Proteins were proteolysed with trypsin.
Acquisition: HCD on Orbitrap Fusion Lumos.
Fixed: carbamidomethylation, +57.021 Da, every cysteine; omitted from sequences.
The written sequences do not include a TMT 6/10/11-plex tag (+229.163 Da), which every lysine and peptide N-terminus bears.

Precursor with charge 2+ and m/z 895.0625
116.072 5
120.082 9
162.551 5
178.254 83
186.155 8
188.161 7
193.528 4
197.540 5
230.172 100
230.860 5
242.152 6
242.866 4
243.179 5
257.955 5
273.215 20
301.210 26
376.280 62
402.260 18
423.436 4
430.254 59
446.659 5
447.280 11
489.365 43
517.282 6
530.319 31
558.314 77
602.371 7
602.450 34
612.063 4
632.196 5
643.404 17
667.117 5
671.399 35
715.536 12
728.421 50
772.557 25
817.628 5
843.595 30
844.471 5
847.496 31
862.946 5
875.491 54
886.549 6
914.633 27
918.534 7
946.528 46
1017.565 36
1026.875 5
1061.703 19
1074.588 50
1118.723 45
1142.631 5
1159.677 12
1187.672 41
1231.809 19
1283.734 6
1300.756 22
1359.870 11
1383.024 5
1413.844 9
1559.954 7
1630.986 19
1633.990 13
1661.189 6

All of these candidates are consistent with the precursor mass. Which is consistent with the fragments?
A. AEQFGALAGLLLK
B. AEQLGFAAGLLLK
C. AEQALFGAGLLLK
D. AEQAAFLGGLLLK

B. b and y ions matched to peaks: 17 for A, 23 for B, 17 for C and 15 for D.

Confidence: 0.99
Fragment assignments:
376.280 → y1
489.365 → y2
602.450 → y3
715.536 → y4
772.557 → y5
843.595 → y6
914.633 → y7
1061.703 → y8
1118.723 → y9
1231.809 → y10
1359.870 → y11
301.210 → b1
430.254 → b2
558.314 → b3
671.399 → b4
728.421 → b5
875.491 → b6
946.528 → b7
1017.565 → b8
1074.588 → b9
1187.672 → b10
1300.756 → b11
1413.844 → b12
1283.734 → b11-17
273.215 → a1
402.260 → a2
530.319 → a3
643.404 → a4
847.496 → a6
918.534 → a7
1159.677 → a10
886.549 → p-17^2
242.152 → int QL
120.082 → immonium F
230.172 → whole tag